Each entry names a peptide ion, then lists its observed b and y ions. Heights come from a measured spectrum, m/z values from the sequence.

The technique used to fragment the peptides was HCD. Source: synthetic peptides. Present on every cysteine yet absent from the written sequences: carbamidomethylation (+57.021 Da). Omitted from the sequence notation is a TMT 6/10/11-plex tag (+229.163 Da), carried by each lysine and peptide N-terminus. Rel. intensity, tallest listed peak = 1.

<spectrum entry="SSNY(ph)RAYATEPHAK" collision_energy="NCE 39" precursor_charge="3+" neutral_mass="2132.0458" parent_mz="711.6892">
<mz>1452.636 1216.652 1151.508 1145.615 982.552 911.515 908.933 879.396 865.417 843.877 810.467 775.348 761.307 726.822 681.424 662.300 611.776 608.830 584.372 576.258 573.311 518.277 494.726 491.780 459.208 456.261 447.313 405.737 404.234 376.276 341.216 317.202 292.690</mz>
<height>0.050 0.020 0.020 0.020 0.050 0.060 0.020 0.060 0.030 0.120 0.060 0.070 0.030 0.500 1.000 0.100 0.150 0.020 0.260 0.170 0.070 0.050 0.070 0.030 0.150 0.030 0.790 0.010 0.040 0.490 0.640 0.110 0.400</height>
<label>"b10" "y9" "b7" "y8" "y7" "y6" "y13++" "b13++" "y12++" "b12++" "y5" "b11++" "b4" "b10++" "y4" "b9++" "b8++" "y9++" "y3" "b7++" "y8++" "b3" "b6++" "y7++" "b5++" "y6++" "y2" "y5++" "b2" "y1" "y4++" "b1" "y3++"</label>
</spectrum>

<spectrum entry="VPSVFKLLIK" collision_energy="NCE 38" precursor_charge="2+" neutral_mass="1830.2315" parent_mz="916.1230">
<mz>1503.007 1342.886 1219.854 1116.718 1072.786 752.007 715.528 671.947 615.405 612.392 602.444 513.323 489.360 376.276 329.239</mz>
<height>0.270 0.090 0.060 0.060 0.060 0.830 0.090 0.170 0.060 0.070 0.150 0.060 0.140 0.340 1.000</height>
<label>"y9" "b8" "y6" "b6" "y5" "y9++" "y4" "b8++" "b7++" "b4" "y3" "b3" "y2" "y1" "b1"</label>
</spectrum>

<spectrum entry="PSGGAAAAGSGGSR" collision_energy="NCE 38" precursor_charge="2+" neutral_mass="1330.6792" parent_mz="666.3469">
<mz>1070.543 1013.521 1005.471 956.500 918.439 869.468 861.417 812.446 741.409 733.359 670.372 662.322 599.335 591.284 528.298 520.247 471.276 414.255 376.194 175.119</mz>
<height>0.190 0.170 0.600 0.280 0.490 0.340 0.240 0.550 1.000 0.260 0.830 0.290 0.450 0.280 0.180 0.210 0.140 0.390 0.120 0.770</height>
<label>"b12" "b11" "y13" "b10" "y12" "b9" "y11" "b8" "b7" "y9" "b6" "y8" "b5" "y7" "b4" "y6" "b3" "b2" "y4" "y1"</label>
</spectrum>

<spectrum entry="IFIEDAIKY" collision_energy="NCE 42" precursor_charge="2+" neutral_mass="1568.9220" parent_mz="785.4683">
<mz>1227.682 1080.614 1031.597 967.530 918.513 847.476 838.487 732.449 723.460 694.931 652.423 603.407 539.339 490.323 343.254</mz>
<height>0.150 0.110 0.200 0.170 0.510 1.000 0.180 0.210 0.470 0.060 0.220 0.300 0.530 0.750 0.820</height>
<label>"y8" "y7" "b7" "y6" "b6" "b5" "y5" "b4" "y4" "b8++" "y3" "b3" "y2" "b2" "b1"</label>
</spectrum>

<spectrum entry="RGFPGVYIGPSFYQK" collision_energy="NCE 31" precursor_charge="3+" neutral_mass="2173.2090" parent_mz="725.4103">
<mz>1507.826 1360.757 1331.720 1176.673 1168.656 1119.651 1055.572 1006.567 998.551 901.498 899.978 843.504 835.948 814.466 792.935 754.417 744.435 680.882 667.398 637.366 590.361 588.840 584.832 560.329 528.290 504.334 503.787 499.779 422.256 407.737 386.271 376.276 372.721 334.202 295.684</mz>
<height>0.020 0.030 0.040 0.380 0.130 0.290 0.810 0.480 0.490 0.270 0.060 0.260 0.090 0.320 0.020 0.140 0.050 0.240 0.710 0.040 0.060 0.710 0.080 0.520 0.260 0.350 1.000 0.440 0.270 0.020 0.020 0.410 0.040 0.040 0.020</height>
<label>"b12" "b11" "y9" "b9" "y8" "b8" "y7" "b7" "y6" "y5" "b14++" "b6" "b13++" "y4" "y12++" "b12++" "b5" "b11++" "y3" "b10++" "b3" "b9++" "y8++" "b8++" "y7++" "y2" "b7++" "y6++" "b6++" "y4++" "b1" "y1" "b5++" "y3++" "b3++"</label>
</spectrum>

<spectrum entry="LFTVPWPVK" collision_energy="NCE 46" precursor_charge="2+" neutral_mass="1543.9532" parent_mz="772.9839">
<mz>855.529 787.492 758.476 690.439 591.370 572.397 490.323 475.344 376.276 343.254</mz>
<height>0.080 0.010 0.110 0.190 0.720 1.000 0.730 0.120 0.680 0.770</height>
<label>"y5" "b5" "y4" "b4" "b3" "y3" "b2" "y2" "y1" "b1"</label>
</spectrum>

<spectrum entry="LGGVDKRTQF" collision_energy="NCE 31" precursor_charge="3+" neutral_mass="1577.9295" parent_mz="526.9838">
<mz>671.393 618.849 514.829 457.297 454.779 343.254 166.086</mz>
<height>0.140 0.020 0.020 0.020 1.000 0.020 0.020</height>
<label>"b5" "y9++" "b6++" "b3" "y5++" "b1" "y1"</label>
</spectrum>

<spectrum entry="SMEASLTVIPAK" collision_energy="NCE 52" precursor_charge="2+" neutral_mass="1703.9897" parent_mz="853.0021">
<mz>949.486 848.439 735.354 648.322 577.285 544.366 448.243 376.276 317.202</mz>
<height>0.050 0.110 0.590 0.540 1.000 0.270 0.480 0.450 0.840</height>
<label>"b7" "b6" "b5" "b4" "b3" "y3" "b2" "y1" "b1"</label>
</spectrum>

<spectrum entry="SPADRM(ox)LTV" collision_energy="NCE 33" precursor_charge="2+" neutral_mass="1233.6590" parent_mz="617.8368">
<mz>918.471 635.354 600.319 559.297 378.714 317.202 219.134</mz>
<height>0.167 0.333 0.833 0.333 0.333 1.000 0.333</height>
<label>"y8" "y5" "b4" "b8++" "b5++" "b1" "y2"</label>
</spectrum>